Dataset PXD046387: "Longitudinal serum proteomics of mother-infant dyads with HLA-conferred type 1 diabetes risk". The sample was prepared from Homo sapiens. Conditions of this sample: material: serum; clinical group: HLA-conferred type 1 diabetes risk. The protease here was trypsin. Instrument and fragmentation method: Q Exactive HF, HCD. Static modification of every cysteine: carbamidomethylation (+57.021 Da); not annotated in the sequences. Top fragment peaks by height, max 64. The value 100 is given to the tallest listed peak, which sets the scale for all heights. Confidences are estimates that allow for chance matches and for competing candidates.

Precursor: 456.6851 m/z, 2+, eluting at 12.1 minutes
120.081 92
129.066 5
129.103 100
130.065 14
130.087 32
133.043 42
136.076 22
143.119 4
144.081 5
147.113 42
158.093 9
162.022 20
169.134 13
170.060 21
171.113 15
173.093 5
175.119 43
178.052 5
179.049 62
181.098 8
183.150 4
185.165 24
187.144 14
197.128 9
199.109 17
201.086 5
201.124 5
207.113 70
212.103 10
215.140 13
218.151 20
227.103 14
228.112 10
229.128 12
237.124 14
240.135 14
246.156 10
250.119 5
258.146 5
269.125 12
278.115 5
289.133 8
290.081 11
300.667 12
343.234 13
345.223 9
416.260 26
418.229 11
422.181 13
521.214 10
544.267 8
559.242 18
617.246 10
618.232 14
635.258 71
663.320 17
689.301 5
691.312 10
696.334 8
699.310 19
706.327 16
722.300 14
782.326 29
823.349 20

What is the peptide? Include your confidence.
[Carbamyl]-SFNRGEC
Assignment confidence: high, 85%
Alternatives: -

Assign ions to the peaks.
120.081  F immonium
133.043  C(cam) immonium
179.049  y1
250.119  a2
278.115  b2
290.081  y2-H2O
521.214  y4
617.246  y5-H2O
618.232  y5-NH3
635.258  y5
782.326  y6

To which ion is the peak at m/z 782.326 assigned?
The annotation at m/z 782.326 is y6, which stands for the last 6 residues (FNRGEC), charge 1+.

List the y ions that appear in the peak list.
y1, y4, y5 and y6.